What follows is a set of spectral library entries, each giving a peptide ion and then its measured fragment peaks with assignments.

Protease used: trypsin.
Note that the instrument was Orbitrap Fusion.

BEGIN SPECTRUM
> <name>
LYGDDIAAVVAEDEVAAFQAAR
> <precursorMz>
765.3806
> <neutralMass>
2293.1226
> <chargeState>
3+
#mz	Relative	Ion
734.392	1000	y7
663.356	714	y6
173.428	707
592.319	468	y5
918.456	342	b9
833.462	274	y8
445.251	215	y4
819.389	198	b8
1077.529	160	y10
1017.521	137	b10
1277.609	121	y12
1206.571	121	y11
246.156	120	y2
646.887	120
245.075	116	internal-ED
317.191	114	y3
415.182	105	internal-DDIA
962.503	99	y9
175.118	99	y1
249.158	93	a2
544.227	93
316.112	92	internal-AED
805.368	91
1461.672	91	b14
963.489	89
201.086	81	internal-AE
817.489	78
736.384	73
171.113	73	internal-AV
706.307	68
374.117	67	internal-EDE
643.300	66
459.732	63
748.354	61	b7
445.157	59	internal-AEDE
451.145	59	internal-YGDD
344.143	58	internal-DDI
1088.564	57	b11
900.452	56	b9-18
516.230	55
300.155	55	internal-DIA
543.234	53
677.311	52	b6
785.369	52
714.334	52
703.430	50
882.018	47
741.373	46
509.770	45
632.295	44
904.447	44
509.267	44
1043.559	42
526.219	42
720.368	40
201.123	40
546.221	40	b5-18
642.306	40
242.149	39	internal-AAV
287.592	38
568.259	38
483.539	38
173.415	36
483.450	36
END SPECTRUM
ID confidence: confident, 99%

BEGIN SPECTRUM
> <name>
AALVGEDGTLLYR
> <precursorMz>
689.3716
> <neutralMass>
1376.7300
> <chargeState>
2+
#mz	Relative	Ion
988.507	1000
1023.507	860	y9
290.025	773
256.164	423	b3
129.101	291
201.122	274
389.094	265
209.102	235
1122.577	189	y10
516.239	186
297.101	180
837.443	166	y7
778.367	165
185.164	159
722.417	156	y6
198.032	151
444.243	146
211.143	142
262.030	142
136.075	140	imm(Y)
197.128	137
175.118	134	y1
308.170	134
891.452	128
878.959	127
635.759	126
826.505	121
528.349	114
147.112	114
218.149	113
966.478	113	y8
494.758	93
229.117	88
187.107	88
1112.504	87
475.263	85
327.236	85
213.159	81
928.492	79
615.308	78
227.101	76
1087.555	68
1005.487	65	y9-18
185.128	64
948.455	64
822.411	64
338.181	64	y2
713.344	57	b8
451.266	57	y3
120.080	56
130.086	53
254.151	53
482.883	53
143.081	52	b2
704.338	52
289.990	52
404.224	50
639.315	50
905.451	50
183.149	48
173.128	47
1099.501	47
636.332	46
695.863	46
END SPECTRUM
ID confidence: confident, 99%